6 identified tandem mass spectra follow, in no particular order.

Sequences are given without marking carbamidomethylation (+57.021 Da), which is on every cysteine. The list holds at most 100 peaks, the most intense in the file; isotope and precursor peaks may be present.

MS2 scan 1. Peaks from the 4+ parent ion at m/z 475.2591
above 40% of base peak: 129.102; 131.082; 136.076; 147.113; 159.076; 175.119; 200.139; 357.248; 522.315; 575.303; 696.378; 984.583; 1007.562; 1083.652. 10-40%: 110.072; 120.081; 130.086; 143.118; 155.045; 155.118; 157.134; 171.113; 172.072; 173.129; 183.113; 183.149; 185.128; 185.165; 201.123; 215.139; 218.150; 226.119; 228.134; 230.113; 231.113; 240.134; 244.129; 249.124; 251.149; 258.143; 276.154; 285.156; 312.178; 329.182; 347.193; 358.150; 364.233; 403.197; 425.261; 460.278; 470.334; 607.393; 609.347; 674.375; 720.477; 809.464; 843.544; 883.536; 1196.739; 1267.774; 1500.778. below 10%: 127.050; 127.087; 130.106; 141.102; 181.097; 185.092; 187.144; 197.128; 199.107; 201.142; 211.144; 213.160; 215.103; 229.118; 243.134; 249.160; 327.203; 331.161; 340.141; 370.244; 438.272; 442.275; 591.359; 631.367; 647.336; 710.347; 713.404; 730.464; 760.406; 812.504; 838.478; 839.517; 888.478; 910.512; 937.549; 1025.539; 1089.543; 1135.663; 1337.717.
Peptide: LGNLYSDKPTLSSPIHR - 0.99
Formula: C84H136N24O26; Precursor mass error: +0.8 ppm; Bonds covered: 14 of 16
Peak labels:
175.119,y1
312.178,y2
425.261,y3
522.315,y4
609.347,y5
696.378,y6
809.464,y7
910.512,y8
1007.562,y9
1135.663,y10
1337.717,y12
1500.778,y13
171.113,b2
285.156,b3
575.303,b16+++
143.118,a2
327.203,internal-KPT
331.161,internal-SDK
110.072,Imm-H
136.076,Imm-Y

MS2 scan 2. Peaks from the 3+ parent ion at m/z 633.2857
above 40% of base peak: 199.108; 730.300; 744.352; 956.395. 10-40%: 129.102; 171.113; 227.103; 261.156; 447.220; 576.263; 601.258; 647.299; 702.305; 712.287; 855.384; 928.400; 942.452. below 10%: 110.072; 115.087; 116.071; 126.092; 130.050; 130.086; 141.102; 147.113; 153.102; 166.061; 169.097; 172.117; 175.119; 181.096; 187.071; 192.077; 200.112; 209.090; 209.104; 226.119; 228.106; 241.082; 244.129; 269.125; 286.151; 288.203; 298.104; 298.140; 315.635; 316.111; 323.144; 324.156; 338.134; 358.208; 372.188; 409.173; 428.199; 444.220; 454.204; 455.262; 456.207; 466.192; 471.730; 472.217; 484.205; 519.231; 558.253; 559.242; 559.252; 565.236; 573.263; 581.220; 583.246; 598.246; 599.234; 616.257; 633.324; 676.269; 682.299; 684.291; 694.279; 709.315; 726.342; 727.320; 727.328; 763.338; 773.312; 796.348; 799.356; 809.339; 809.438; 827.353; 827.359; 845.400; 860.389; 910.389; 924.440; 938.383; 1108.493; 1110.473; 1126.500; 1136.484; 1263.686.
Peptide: ERGEEEPEPTPAEGENK - 0.99
Formula: C77H120N22O34; Precursor mass error: +0.8 ppm; Bonds covered: 14 of 16; Organism: Spodoptera frugiperda
Peak labels:
147.113,y1
261.156,y2
447.220,y4
576.263,y5
647.299,y6
324.156,y6++
744.352,y7
845.400,y8
942.452,y9
471.730,y9++
519.231,y14+++
286.151,b2
472.217,b4
601.258,b5
730.300,b6
827.353,b7
956.395,b8
129.102,y1-H2O
130.086,y1-NH3
244.129,y2-NH3
372.188,y3-H2O
558.253,y5-H2O
726.342,y7-H2O
727.328,y7-NH3
924.440,y9-H2O
269.125,b2-NH3
454.204,b4-H2O
583.246,b5-H2O
712.287,b6-H2O
809.339,b7-H2O
938.383,b8-H2O
1136.484,b10-H2O
444.220,a4
573.263,a5
702.305,a6
799.356,a7
928.400,a8
141.102,internal-PA-CO
169.097,internal-PA
171.113,internal-PT-CO
181.096,internal-PT-H2O
187.071,internal-GE
199.108,internal-PT
209.090,internal-EP-H2O
227.103,internal-EP
298.140,internal-PAE
484.205,internal-PAEGE
598.246,internal-PAEGEN
172.117,internal-PT-CO isotope
200.112,internal-PT isotope
228.106,internal-EP isotope
559.252,y5-H2O isotope

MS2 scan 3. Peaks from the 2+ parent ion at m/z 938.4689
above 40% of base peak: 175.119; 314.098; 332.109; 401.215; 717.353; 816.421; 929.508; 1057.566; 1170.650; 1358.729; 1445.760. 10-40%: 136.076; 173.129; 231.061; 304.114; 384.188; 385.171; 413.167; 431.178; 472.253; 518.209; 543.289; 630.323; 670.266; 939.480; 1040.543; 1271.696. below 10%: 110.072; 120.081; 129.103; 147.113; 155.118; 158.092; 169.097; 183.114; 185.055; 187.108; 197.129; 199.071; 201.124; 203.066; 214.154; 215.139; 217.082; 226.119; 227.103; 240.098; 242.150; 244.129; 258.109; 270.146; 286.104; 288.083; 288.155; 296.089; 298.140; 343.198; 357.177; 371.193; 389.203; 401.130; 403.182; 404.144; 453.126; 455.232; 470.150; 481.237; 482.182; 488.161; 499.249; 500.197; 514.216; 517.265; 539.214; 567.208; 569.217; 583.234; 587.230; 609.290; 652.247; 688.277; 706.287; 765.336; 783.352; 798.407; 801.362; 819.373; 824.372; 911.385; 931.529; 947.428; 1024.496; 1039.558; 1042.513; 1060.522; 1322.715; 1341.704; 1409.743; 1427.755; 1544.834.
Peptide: DDTVSSTLQIVSSAAPER - 0.99
Formula: C77H130N22O32; Precursor mass error: +0.6 ppm; Bonds covered: 15 of 17
Peak labels:
175.119,y1
401.215,y3
472.253,y4
543.289,y5
630.323,y6
717.353,y7
816.421,y8
929.508,y9
1057.566,y10
1170.650,y11
1271.696,y12
1358.729,y13
1445.760,y14
1544.834,y15
231.061,b2
332.109,b3
431.178,b4
518.209,b5
706.287,b7
819.373,b8
947.428,b9
1060.522,b10
158.092,y1-NH3
384.188,y3-NH3
798.407,y8-H2O
1039.558,y10-H2O
1040.543,y10-NH3
1341.704,y13-NH3
1427.755,y14-H2O
314.098,b3-H2O
413.167,b4-H2O
500.197,b5-H2O
587.230,b6-H2O
688.277,b7-H2O
801.362,b8-H2O
1042.513,b10-H2O
203.066,a2
304.114,a3
403.182,a4
169.097,internal-AP
173.129,internal-TV-CO
183.114,internal-TV-H2O
187.108,internal-VS
197.129,internal-TL-H2O
199.071,internal-DT-H2O
201.124,internal-TV
214.154,internal-LQ-CO
215.139,internal-TL
217.082,internal-DT
227.103,internal-PE
242.150,internal-LQ
270.146,internal-TVS-H2O
288.155,internal-TVS
298.140,internal-APE
343.198,internal-TLQ
389.203,internal-SSTL

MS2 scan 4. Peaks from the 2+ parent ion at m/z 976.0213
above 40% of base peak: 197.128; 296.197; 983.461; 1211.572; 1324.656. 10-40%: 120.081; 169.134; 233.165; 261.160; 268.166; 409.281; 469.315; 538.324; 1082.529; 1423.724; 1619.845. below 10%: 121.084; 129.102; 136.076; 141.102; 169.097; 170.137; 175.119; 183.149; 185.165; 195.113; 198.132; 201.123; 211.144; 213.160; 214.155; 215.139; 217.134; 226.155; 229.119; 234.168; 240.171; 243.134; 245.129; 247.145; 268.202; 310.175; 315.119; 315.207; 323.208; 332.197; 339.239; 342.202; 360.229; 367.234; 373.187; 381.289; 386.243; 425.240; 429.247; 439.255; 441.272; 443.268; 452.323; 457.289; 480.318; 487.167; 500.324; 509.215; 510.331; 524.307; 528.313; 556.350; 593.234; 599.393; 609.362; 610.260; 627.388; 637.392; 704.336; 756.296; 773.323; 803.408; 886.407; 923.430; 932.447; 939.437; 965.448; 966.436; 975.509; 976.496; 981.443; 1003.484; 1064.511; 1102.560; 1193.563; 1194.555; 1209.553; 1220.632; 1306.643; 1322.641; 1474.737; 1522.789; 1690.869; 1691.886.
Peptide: FLAPVVIEVPIYTSSCR - 0.99
Formula: C90H143N21O25S; Precursor mass error: -0.2 ppm; Bonds covered: 13 of 16
Peak labels:
175.119,y1
509.215,y4
610.260,y5
773.323,y6
886.407,y7
983.461,y8
1082.529,y9
1211.572,y10
1324.656,y11
1423.724,y12
1522.789,y13
1619.845,y14
1690.869,y15
261.160,b2
332.197,b3
429.247,b4
528.313,b5
627.388,b6
593.234,y5-NH3
756.296,y6-NH3
965.448,y8-H2O
966.436,y8-NH3
1064.511,y9-H2O
1193.563,y10-H2O
1306.643,y11-H2O
233.165,a2
500.324,a5
599.393,a6
141.102,internal-AP-CO
169.097,internal-AP
169.134,internal-PV-CO
183.149,internal-PI-CO
185.165,internal-VI-CO
197.128,internal-PV
201.123,internal-EV-CO
211.144,internal-PI
213.160,internal-VI
215.139,internal-IE-CO
229.119,internal-EV
243.134,internal-IE
268.166,internal-APV
296.197,internal-PVV
342.202,internal-VIE
367.234,internal-APVV
409.281,internal-PVVI
439.255,internal-IEVP
441.272,internal-VVIE
538.324,internal-PVVIE
637.392,internal-PVVIEV
120.081,Imm-F
136.076,Imm-Y
121.084,Imm-F isotope
170.137,internal-PV-CO isotope
198.132,internal-PV isotope
234.168,a2 isotope
1691.886,y15 isotope

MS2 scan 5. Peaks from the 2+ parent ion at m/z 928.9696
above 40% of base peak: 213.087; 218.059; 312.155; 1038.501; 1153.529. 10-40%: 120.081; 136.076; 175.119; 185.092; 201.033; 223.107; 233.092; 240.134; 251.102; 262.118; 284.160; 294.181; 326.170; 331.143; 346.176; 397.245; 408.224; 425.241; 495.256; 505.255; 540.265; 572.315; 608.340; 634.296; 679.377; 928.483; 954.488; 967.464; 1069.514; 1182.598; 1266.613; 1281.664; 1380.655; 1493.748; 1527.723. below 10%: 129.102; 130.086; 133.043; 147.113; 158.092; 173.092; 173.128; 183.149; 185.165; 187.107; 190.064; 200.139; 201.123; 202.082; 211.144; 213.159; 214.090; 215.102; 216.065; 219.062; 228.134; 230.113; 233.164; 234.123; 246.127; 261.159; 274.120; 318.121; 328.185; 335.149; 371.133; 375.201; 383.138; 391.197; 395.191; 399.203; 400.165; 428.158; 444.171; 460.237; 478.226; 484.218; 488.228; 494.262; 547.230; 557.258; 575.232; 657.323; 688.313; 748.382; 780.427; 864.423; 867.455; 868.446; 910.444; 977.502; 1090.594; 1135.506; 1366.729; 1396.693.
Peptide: YSLPDVLDSSTALSNFK - 0.99
Formula: C83H129N19O29; Precursor mass error: +2.3 ppm; Bonds covered: 15 of 16
Peak labels:
147.113,y1
294.181,y2
408.224,y3
495.256,y4
608.340,y5
679.377,y6
780.427,y7
867.455,y8
954.488,y9
1069.514,y10
1182.598,y11
1281.664,y12
1396.693,y13
1493.748,y14
251.102,b2
129.102,y1-H2O
130.086,y1-NH3
391.197,y3-NH3
478.226,y4-NH3
233.092,b2-H2O
346.176,b3-H2O
657.323,b6-H2O
223.107,a2
312.155,internal-PDV
326.170,internal-LPD
328.185,internal-DVL
425.241,internal-LPDV
540.265,internal-PDVLD
120.081,Imm-F
136.076,Imm-Y

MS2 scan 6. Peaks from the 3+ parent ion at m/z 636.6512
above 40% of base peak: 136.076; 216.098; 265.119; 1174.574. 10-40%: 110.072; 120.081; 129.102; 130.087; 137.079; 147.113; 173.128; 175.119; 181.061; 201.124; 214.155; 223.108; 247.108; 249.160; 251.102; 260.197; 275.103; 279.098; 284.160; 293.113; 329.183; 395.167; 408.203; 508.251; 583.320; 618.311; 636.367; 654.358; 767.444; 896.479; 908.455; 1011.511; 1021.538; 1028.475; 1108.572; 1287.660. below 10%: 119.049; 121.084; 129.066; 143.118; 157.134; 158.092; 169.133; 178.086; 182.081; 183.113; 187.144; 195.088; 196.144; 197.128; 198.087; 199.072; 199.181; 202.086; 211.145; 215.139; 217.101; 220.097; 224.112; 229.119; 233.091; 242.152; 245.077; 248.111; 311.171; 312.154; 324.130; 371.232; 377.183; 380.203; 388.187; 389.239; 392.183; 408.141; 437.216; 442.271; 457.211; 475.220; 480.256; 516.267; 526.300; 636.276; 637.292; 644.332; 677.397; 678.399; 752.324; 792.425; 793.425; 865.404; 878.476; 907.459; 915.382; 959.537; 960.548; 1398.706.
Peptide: EYLSQIYDEIAGHEIK - 0.99
Formula: C86H130N20O29; Precursor mass error: +0.3 ppm; Bonds covered: 12 of 15
Peak labels:
147.113,y1
260.197,y2
389.239,y3
526.300,y4
583.320,y5
654.358,y6
767.444,y7
896.479,y8
1011.511,y9
1174.574,y10
1287.660,y11
644.332,y11++
293.113,b2
129.102,y1-H2O
130.087,y1-NH3
371.232,y3-H2O
878.476,y8-H2O
275.103,b2-H2O
388.187,b3-H2O
475.220,b4-H2O
265.119,a2
129.066,internal-AG
173.128,internal-LS-CO
183.113,internal-LS-H2O
195.088,internal-GH
198.087,internal-SQ-H2O
201.124,internal-LS
214.155,internal-QI-CO
216.098,internal-SQ
242.152,internal-QI
245.077,internal-DE
251.102,internal-YD-CO
279.098,internal-YD
311.171,internal-LSQ-H2O
324.130,internal-GHE
329.183,internal-LSQ
392.183,internal-IYD
395.167,internal-AGHE
408.141,internal-YDE
437.216,internal-GHEI
110.072,Imm-H
136.076,Imm-Y
137.079,Imm-Y isotope
217.101,internal-SQ isotope

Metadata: The study's record names Spodoptera frugiperda and Trichoplusia ni. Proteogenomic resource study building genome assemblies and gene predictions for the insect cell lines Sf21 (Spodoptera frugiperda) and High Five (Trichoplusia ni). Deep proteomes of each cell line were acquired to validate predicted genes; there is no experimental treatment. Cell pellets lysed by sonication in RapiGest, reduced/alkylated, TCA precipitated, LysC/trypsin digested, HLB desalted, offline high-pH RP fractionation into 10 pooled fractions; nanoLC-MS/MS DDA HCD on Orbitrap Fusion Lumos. Proteins were subjected to digestion with trypsin. The software merged each recognised isotope cluster into one peak at charge 1.